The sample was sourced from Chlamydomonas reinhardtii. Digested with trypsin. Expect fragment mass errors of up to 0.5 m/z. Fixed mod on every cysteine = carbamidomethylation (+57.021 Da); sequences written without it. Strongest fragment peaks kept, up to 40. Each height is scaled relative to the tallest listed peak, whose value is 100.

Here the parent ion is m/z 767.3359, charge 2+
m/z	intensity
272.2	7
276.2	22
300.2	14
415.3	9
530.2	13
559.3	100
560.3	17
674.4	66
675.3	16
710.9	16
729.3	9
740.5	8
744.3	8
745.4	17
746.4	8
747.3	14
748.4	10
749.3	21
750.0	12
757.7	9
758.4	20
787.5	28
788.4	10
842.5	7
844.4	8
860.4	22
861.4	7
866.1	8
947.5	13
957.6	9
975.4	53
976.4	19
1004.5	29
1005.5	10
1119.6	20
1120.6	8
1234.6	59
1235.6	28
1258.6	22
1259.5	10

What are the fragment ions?
a2 (272.2) | y2 (276.2) | b2 (300.2) | b3 (415.3) | b4 (530.2) | y5 (559.3) | y6 (674.4) | y6 13C (675.3) | y12^2 (710.9) | b6-H2O (729.3) | b6 (747.3) | p-H2O^2 (758.4) | y7 (787.5) | y7 13C (788.4) | b7-H2O (842.5) | b7 (860.4) | b7 13C (861.4) | y8 (947.5) | b8 (975.4) | b8 13C (976.4) | y9 (1004.5) | y9 13C (1005.5) | y10 (1119.6) | y10 13C (1120.6) | y11 (1234.6) | y11 13C (1235.6) | b11 (1258.6) | b11 13C (1259.5)

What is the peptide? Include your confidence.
{"LWDDGCIDPADTR": "99%"}

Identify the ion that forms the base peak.
Ion y5 is the peak at m/z 559.3: the last 5 residues (PADTR), charge 1+.

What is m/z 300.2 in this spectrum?
The signal at m/z 300.2 is annotated b2: the first 2 residues (LW), charge 1+.